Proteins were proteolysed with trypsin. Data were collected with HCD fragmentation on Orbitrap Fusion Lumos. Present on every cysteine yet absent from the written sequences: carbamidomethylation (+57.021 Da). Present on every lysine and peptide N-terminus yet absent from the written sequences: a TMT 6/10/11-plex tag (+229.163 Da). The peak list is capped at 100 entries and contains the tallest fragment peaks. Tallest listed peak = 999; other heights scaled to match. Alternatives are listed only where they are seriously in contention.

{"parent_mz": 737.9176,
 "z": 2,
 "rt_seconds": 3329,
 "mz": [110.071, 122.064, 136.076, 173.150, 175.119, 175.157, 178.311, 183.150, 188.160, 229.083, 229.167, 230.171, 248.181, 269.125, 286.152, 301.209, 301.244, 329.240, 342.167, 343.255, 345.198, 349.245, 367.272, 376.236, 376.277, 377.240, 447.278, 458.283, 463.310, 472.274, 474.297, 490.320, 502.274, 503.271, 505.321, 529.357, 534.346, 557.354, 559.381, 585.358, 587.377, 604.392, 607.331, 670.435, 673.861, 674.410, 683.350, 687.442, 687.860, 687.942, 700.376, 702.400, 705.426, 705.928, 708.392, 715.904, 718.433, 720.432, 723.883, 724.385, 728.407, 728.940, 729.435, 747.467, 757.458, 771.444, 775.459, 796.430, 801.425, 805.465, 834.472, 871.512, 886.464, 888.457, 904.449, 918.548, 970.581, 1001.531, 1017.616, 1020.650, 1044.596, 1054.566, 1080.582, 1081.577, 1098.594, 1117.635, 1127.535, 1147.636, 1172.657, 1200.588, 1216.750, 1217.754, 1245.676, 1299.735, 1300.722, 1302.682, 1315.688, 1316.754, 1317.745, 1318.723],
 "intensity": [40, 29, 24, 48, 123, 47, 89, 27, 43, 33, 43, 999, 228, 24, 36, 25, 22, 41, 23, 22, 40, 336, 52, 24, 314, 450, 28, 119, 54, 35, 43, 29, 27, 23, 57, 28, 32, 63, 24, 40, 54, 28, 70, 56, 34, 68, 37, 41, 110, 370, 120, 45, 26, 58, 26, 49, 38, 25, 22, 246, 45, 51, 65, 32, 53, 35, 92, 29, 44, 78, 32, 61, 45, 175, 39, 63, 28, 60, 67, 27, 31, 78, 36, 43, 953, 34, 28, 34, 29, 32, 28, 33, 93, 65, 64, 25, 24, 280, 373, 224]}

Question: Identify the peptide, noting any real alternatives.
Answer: FPISTPTAGAQR
P(correct): 99%
Next best: nothing close

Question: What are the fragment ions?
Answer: y1 = 175.119; y5 = 502.274; y7 = 700.376; y8 = 801.425; y9 = 888.457; y11 = 1098.594; b1 = 377.240; b2 = 474.297; b3 = 587.377; b4 = 674.410; b5 = 775.459; b8 = 1044.596; b10 = 1172.657; b11 = 1300.722; y2-NH3 = 286.152; y7-NH3 = 683.350; y11-H2O = 1080.582; y11-NH3 = 1081.577; a1 = 349.245; a3 = 559.381; a5 = 747.467; whole tag = 230.171

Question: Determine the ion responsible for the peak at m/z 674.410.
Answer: The m/z 674.410 peak is b4, meaning the first 4 residues (FPIS), charge 1+.

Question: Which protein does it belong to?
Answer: (thale cress) hypothetical protein (AT9943_LOCUS960, A0A7G2DQ29), residues 343 to 354 (not unique: other genes encoding it, 2).